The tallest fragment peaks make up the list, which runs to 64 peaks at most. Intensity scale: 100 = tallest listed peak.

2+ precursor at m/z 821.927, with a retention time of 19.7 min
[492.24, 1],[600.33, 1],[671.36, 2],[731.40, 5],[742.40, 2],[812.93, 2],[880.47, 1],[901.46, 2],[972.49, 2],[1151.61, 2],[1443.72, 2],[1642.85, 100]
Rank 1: KAVETAAAHGSKPNVY
How sure: probable
Modified residues: none; Formula: C72H115N21O23; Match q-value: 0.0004; Peptide ends: one end was not made by the enzyme; Residues whose order the peaks leave open: K1-A2, V3-A6, H9-K12, P13-V15
Peak assignments:
[492.24, 1] y4,[600.33, 1] b6,[671.36, 2] b7,[731.40, 5] b15++,[742.40, 2] b8,[812.93, 2] parent-H2O++,[880.47, 1] unknown,[901.46, 2] y8,[972.49, 2] y9,[1151.61, 2] b12,[1443.72, 2] y14,[1642.85, 100] parent

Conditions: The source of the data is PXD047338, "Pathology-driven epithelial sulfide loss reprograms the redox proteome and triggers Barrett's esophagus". Sample species: Homo sapiens. The study examines protein persulfidation and total proteome changes in esophageal epithelium across healthy squamous, reflux-exposed (GERD) and metaplastic (Barrett's esophagus) tissue from patients. Experimental models altering hydrogen sulfide levels are also used. Sample details: material: esophageal biopsy. Proteolysis was carried out with trypsin. These spectra were measured on timsTOF Pro 2.